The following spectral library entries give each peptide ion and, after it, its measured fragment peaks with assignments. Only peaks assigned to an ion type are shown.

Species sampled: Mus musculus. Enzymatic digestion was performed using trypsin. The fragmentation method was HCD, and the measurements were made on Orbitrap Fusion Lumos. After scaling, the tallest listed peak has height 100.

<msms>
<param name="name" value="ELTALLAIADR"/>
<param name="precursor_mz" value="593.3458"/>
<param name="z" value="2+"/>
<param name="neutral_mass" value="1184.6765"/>
<mass_to_charge>145.10 157.13 158.09 173.09 175.12 185.13 199.18 215.14 225.12 227.18 243.13 268.17 273.12 286.18 290.15 298.21 300.16 326.17 344.16 344.18 361.18 369.25 371.19 397.21 399.26 415.22 457.24 474.27 510.29 528.28 545.30 641.36 658.39 771.47 842.51 943.56</mass_to_charge>
<y>9 10 9 16 60 13 5 75 21 7 16 10 11 11 6 16 3 35 16 7 16 8 4 27 4 6 6 25 5 3 79 3 100 64 48 70</y>
<ann>"internal TA-CO" "internal AL-CO" "y1-NH3" "internal TA" "y1" "internal AL" "internal LL-CO" "a2" "b2-H2O" "internal LL" "b2" "internal LTA-H2O" "y2-NH3" "internal LTA" "y2" "internal ALL" "internal IAD" "b3-H2O" "y3-NH3" "b3" "y3" "internal ALLA" "internal AIAD" "b4-H2O" "internal LTAL" "b4" "y4-NH3" "y4" "b5-H2O" "y5-NH3" "y5" "y6-NH3" "y6" "y7" "y8" "y9"</ann>
</msms>
Confidence in the match: very high

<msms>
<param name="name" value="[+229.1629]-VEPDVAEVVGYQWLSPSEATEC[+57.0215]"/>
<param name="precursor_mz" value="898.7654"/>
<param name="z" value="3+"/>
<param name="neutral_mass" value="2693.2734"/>
<mass_to_charge>133.04 136.08 157.10 159.09 167.08 179.05 185.09 201.09 201.12 203.10 213.09 230.17 231.10 288.12 290.08 292.13 296.12 308.09 314.13 329.24 385.17 458.28 486.22 670.36 769.43 793.30 840.47 969.51 1068.58 1069.58 1167.65 1168.65 1224.67 1225.67 1515.78 1516.78</mass_to_charge>
<y>12 38 7 22 7 48 11 17 9 7 7 17 7 7 27 9 10 10 16 11 14 26 7 59 47 11 34 100 37 44 18 21 16 22 9 10</y>
<ann>"C(cam) immonium" "Y immonium" "internal VG" "W immonium" "internal SP-H2O" "y1" "internal SP" "internal AE" "internal LS" "internal TE-CO" "internal PD" "cleaved tag" "internal TE" "internal SEA" "y2-H2O" "internal YQ" "internal PSE-H2O" "y2" "internal PSE" "b1" "internal PSEA" "b2" "internal PSEAT" "b4" "b5" "y7" "b6" "b7" "b8" "b8 13C" "b9" "b9 13C" "b10" "b10 13C" "b12" "b12 13C"</ann>
</msms>
Confidence in the match: very high

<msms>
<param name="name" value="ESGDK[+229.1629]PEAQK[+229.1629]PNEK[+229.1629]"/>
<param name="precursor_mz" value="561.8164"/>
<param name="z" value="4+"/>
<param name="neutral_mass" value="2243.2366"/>
<mass_to_charge>189.09 199.07 230.17 260.09 298.14 358.71 371.12 376.28 505.32 530.31 537.34 557.36 592.86 601.37 601.87 602.33 617.35 619.36 636.89 637.39 676.73 686.40 692.40 692.90 701.41 716.41 718.39 728.38 741.43 741.92 746.39 749.94 756.41 783.46</mass_to_charge>
<y>4 7 100 2 4 4 7 10 7 14 12 7 4 7 9 2 6 8 20 25 2 4 4 6 8 53 3 20 3 5 10 28 2 8</y>
<ann>"a2" "b2-H2O" "cleaved tag" "internal SGD" "internal PEA" "y4(2+)" "b4-H2O" "y1" "y2" "internal GDK[+229.1629]" "y5(2+)" "internal AQK[+229.1629]" "y6-NH3(2+)" "y6(2+)" "y6(2+) 13C" "y3-NH3" "internal SGDK[+229.1629]" "y3" "y7(2+)" "y7(2+) 13C" "y12(3+)" "internal EAQK[+229.1629]" "y8-H2O(2+)" "y8-H2O(2+) 13C" "y8(2+)" "y4" "a5" "b5-H2O" "y9-NH3(2+)" "y9-NH3(2+) 13C" "b5" "y9(2+)" "b10-NH3(2+)" "internal PEAQK[+229.1629]"</ann>
</msms>
Confidence in the match: very high

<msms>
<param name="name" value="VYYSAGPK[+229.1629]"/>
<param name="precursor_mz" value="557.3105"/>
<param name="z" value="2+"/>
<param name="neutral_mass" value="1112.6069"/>
<mass_to_charge>136.08 155.08 159.08 216.10 223.11 230.17 233.09 235.14 251.10 263.14 299.14 327.13 376.28 379.16 396.16 414.17 426.20 473.33 512.34 513.23 530.35 601.39 670.41 688.42 833.47 851.48 1014.55</mass_to_charge>
<y>100 2 2 2 8 24 12 73 6 30 13 4 36 2 7 3 2 83 4 2 85 48 5 64 4 30 2</y>
<ann>"Y immonium" "internal GP" "internal SA" "internal SAG" "internal YS-CO" "cleaved tag" "internal YS-H2O" "a2" "internal YS" "b2" "internal YY-CO" "internal YY" "y1" "internal YSAG" "internal YYS-H2O" "internal YYS" "b3" "y2" "y3-H2O" "b4" "y3" "y4" "y5-H2O" "y5" "y6-H2O" "y6" "y7"</ann>
</msms>
Confidence in the match: very high